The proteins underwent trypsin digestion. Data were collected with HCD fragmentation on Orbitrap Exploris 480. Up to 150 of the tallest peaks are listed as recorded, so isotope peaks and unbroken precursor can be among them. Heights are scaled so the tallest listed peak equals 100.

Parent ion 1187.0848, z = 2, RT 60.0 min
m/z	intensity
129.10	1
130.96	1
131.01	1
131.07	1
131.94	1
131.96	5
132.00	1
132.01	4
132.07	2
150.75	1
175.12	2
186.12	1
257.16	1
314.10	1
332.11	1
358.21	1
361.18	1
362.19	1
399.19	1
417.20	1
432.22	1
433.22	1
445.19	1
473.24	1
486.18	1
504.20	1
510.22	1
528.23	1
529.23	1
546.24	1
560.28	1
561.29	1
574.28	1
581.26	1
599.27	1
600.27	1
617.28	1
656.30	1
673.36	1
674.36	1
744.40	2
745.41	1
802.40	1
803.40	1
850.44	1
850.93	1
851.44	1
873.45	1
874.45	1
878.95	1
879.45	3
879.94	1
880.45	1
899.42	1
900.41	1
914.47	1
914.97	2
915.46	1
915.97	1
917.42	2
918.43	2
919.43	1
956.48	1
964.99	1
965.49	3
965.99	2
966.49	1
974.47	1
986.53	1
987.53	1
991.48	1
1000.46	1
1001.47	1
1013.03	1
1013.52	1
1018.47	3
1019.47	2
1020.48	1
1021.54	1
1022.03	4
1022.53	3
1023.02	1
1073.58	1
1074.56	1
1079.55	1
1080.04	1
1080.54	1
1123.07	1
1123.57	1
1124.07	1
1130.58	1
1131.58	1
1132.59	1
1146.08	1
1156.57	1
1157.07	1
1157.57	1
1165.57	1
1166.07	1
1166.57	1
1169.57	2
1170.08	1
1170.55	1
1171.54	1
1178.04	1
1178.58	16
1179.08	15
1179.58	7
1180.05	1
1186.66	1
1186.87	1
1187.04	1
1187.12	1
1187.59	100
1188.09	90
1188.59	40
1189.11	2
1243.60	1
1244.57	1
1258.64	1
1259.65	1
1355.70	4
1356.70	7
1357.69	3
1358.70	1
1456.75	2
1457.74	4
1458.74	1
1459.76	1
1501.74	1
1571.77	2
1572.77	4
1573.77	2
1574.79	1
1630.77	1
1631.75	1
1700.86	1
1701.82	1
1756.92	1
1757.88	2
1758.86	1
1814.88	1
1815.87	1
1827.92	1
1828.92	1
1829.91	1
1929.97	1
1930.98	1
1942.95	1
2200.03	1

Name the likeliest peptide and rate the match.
{"ESDITAGKDTPQGSIEALQAGER": "very strong, 99%"}

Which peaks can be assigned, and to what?
1178.58,parent-NH3²⁺
1179.08,parent-NH3²⁺ M+1
1179.58,parent-NH3²⁺ M+2
1355.70,y13
1572.77,y15 M+1
1018.47,b10
1019.47,b10 M+1
917.42,b9
918.43,b9 M+1
1571.77,y15
175.12,y1
1456.75,y14
744.40,y7
1573.77,y15 M+2
560.28,y5
1131.58,y11 M+1
1130.58,y11
432.22,y4
361.18,y3
332.11,b3
873.45,y8
745.41,y7 M+1
878.95,y17²⁺
874.45,y8 M+1
528.23,b5-H2O
673.36,y6
1020.48,b10 M+2
1021.54,y20²⁺
617.28,b6
599.27,b6-H2O
1000.46,b10-H2O
914.47,y18²⁺
964.99,y19²⁺
546.24,b5
1001.47,b10-H2O M+1
899.42,b9-H2O
417.20,a4
987.53,y9 M+1
314.10,b3-H2O
919.43,b9 M+2
186.12,internal GK
561.29,y5 M+1
802.40,b8
986.53,y9
1132.59,y11 M+2
445.19,b4
433.22,y4 M+1
1243.60,b12
358.21,internal TAGK
362.19,y3 M+1
803.40,b8 M+1
850.44,y16²⁺
600.27,b6-H2O M+1
656.30,b7-H2O
1258.64,y12
956.48,y19-NH3²⁺
1827.92,y18
1259.65,y12 M+1
529.23,b5-H2O M+1
1013.03,y20-NH3²⁺
257.16,internal AGK